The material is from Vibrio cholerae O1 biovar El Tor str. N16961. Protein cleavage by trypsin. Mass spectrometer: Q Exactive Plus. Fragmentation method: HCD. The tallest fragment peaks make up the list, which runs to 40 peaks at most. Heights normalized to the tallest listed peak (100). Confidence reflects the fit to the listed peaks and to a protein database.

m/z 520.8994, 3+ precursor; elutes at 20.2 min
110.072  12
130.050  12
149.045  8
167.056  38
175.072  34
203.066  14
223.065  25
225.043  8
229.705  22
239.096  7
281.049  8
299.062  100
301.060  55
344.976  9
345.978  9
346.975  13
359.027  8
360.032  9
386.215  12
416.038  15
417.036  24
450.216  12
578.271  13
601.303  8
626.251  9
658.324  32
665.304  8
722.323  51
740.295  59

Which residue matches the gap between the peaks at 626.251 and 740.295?
Taking the difference yields 114.044, in agreement with asparagine (N), residue mass 114.043.

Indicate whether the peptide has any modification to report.
Yes. Reportable: oxidation on M13.

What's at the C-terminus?
Arginine, R.

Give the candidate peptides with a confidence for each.
DSSQHANVGSQQM[+15.9949]R (confidence 99%)

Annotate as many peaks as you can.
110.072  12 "H immonium"
130.050  12 "unknown"
149.045  8 "unknown"
167.056  38 "unknown"
175.072  34 "a2"
203.066  14 "b2"
223.065  25 "unknown"
225.043  8 "unknown"
229.705  22 "unknown"
239.096  7 "unknown"
281.049  8 "unknown"
299.062  100 "unknown"
301.060  55 "unknown"
344.976  9 "unknown"
345.978  9 "unknown"
346.975  13 "unknown"
359.027  8 "unknown"
360.032  9 "unknown"
386.215  12 "y3-CH4SO"
416.038  15 "unknown"
417.036  24 "unknown"
450.216  12 "y3"
578.271  13 "y4"
601.303  8 "y5-CH4SO"
626.251  9 "b6"
658.324  32 "y6-CH4SO"
665.304  8 "y5"
722.323  51 "y6"
740.295  59 "b7"